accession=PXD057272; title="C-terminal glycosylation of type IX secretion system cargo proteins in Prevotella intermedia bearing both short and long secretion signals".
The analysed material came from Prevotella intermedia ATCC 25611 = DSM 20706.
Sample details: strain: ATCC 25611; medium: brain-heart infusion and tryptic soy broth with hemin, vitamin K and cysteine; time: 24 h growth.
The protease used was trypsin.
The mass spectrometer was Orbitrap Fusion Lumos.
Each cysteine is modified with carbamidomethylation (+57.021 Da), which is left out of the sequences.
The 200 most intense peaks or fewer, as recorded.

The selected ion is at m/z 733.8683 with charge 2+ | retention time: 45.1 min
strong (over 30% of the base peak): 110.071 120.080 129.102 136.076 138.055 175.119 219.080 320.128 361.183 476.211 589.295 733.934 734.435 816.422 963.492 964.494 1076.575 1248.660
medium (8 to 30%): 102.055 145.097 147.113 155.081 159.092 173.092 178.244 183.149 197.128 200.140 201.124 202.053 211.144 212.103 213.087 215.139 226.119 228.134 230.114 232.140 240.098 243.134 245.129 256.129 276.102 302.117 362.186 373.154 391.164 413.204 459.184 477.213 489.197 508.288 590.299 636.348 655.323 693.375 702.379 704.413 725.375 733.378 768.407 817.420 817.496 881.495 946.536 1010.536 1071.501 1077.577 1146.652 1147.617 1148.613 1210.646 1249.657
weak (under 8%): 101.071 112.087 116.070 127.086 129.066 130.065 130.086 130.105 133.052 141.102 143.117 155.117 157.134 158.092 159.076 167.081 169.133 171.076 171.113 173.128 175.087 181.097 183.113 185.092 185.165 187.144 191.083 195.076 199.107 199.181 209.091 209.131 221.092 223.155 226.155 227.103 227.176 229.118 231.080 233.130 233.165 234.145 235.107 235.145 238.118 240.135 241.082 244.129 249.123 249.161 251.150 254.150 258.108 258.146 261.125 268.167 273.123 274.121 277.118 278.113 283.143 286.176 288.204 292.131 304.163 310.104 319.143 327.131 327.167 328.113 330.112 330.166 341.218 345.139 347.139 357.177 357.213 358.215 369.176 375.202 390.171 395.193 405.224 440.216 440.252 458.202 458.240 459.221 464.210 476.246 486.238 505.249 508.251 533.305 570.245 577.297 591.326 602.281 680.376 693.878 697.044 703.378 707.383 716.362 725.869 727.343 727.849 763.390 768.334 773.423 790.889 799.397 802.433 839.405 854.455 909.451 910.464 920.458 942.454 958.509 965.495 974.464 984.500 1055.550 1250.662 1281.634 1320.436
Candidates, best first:
#1 AM[+15.9949]TALFNIIN[+0.9840]GER [99%]
Molecular formula: C63H103N17O21S; Precursor error: -1.0 ppm; Explained intensity: 45%; Bonds covered: 11 of 12; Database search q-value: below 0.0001; Order not fixed by the main ion series: A1-M2
Fragment ions: 102.055 imm. E | 112.087 imm. R-NH3 | 120.080 imm. F | 145.097 TA-CO internal | 155.081 b2-CH4SO | 158.092 y1-NH3 | 173.092 TA internal | 175.119 y1 | 191.083 a2 | 199.181 II-CO internal | 200.140 NI-CO internal | 201.124 IN[+0.9840]-CO internal | 219.080 b2 | 227.176 II internal | 228.134 NI internal | 229.118 IN[+0.9840] internal | 256.129 b3-CH4SO | 268.167 TAL-H2O internal | 286.176 TAL internal | 292.131 a3 | 302.117 b3-H2O | 304.163 y2 | 320.128 b3 | 327.167 b4-CH4SO | 341.218 NII internal | 361.183 y3 | 362.186 y3 M+1 | 373.154 b4-H2O | 375.202 LFN internal | 391.164 b4 | 440.252 b5-CH4SO | 458.202 y4-H2O | 459.184 y4-NH3 | 476.211 y4 | 477.213 y4 M+1 | 486.238 b5-H2O | 589.295 y5 | 590.299 y5 M+1 | 702.379 y6 | 703.378 y6 M+1 | 799.397 y7-NH3 | 816.422 y7 | 817.420 y7 M+1 | 963.492 y8 | 964.494 y8 M+1 | 965.495 y8 M+2 | 1076.575 y9 | 1077.577 y9 M+1 | 1147.617 y10 | 1148.613 y10 M+1 | 1248.660 y11 | 1249.657 y11 M+1 | 1250.662 y11 M+2